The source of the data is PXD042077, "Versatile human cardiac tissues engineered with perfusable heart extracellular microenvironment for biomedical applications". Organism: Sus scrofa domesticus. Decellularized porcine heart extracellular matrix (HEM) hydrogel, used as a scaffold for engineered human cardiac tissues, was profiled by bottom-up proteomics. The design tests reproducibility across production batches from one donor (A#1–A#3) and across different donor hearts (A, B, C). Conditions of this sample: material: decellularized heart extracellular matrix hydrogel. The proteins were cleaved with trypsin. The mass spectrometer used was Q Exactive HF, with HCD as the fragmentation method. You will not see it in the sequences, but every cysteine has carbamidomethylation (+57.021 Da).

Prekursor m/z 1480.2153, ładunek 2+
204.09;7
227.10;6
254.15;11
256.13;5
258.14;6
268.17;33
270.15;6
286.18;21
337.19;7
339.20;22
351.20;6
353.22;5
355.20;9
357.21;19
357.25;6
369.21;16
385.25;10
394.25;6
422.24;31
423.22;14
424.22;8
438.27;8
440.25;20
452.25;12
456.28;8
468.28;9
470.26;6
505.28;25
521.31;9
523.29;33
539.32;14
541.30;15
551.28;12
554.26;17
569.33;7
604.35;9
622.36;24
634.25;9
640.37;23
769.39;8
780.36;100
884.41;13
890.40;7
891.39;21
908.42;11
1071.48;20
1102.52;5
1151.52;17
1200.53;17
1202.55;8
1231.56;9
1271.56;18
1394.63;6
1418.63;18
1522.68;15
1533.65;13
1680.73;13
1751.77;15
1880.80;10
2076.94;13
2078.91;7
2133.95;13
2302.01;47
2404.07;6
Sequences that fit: {"VSVVATTPAGPVEAFDFAEYQPEMFEK": "99%"}
Matched intensity: 58% | Bonds covered: 18 of 26 | Measured neutral mass: 2958.416 Da | Order not shown by the fragments: V1-V3, P8-A9, P11-V12, P22-E23, F25-K27
Assignments: y6 780.36 | b3-H2O 268.17 | internal-PAGPV 422.24 | b7-H2O 640.37 | y7-NH3 891.39 | b3 286.18 | y8 1071.48 | internal-SVVA 357.21 | y11 1418.63 | y10 1271.56 | y9 1200.53 | y4 554.26 | y20^2 1151.52 | y14 1751.77 | y3 423.22 | b6-H2O 539.32 | y13 1680.73 | y18 2133.95 | y12 1533.65 | y17 2076.94 | internal-GPV 254.15 | y7 908.42 | y15 1880.80 | b4 385.25 | internal-PEMFE 634.25 | b5-H2O 438.27 | b5 456.28 | y7-H2O 890.40 | internal-TPA 270.15 | y2-H2O 258.14 | internal-PE 227.10 | a4 357.25